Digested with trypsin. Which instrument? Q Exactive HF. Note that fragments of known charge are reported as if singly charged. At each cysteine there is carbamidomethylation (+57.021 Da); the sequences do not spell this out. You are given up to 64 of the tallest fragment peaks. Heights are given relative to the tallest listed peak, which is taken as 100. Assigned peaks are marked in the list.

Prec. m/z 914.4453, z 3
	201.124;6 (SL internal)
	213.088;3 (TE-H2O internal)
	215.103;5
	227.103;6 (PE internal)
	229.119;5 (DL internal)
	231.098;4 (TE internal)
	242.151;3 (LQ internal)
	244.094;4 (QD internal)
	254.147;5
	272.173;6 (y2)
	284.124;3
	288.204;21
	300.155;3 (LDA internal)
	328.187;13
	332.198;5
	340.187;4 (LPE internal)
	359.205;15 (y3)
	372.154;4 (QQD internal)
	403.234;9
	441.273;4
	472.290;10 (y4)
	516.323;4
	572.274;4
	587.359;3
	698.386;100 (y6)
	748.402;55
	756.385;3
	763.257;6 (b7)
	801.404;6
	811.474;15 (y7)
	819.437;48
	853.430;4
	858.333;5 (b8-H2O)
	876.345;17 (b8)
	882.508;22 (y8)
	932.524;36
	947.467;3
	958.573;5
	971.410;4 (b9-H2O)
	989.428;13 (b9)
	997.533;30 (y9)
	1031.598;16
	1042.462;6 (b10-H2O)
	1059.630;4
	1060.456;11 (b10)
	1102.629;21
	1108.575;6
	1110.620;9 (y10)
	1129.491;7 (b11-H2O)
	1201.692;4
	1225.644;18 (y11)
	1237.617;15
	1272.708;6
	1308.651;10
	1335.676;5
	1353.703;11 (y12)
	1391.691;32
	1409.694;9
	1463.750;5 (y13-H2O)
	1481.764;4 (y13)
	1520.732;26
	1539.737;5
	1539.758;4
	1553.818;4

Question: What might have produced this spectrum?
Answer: N[Deamidated]CGATEELLASLQQDLDALPEISPR
Confidence: probable

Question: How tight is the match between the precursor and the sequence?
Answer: Compared with the calculated m/z (914.4481), the error amounts to -3.1 ppm.

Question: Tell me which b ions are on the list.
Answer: b7, b8, b9 and b10.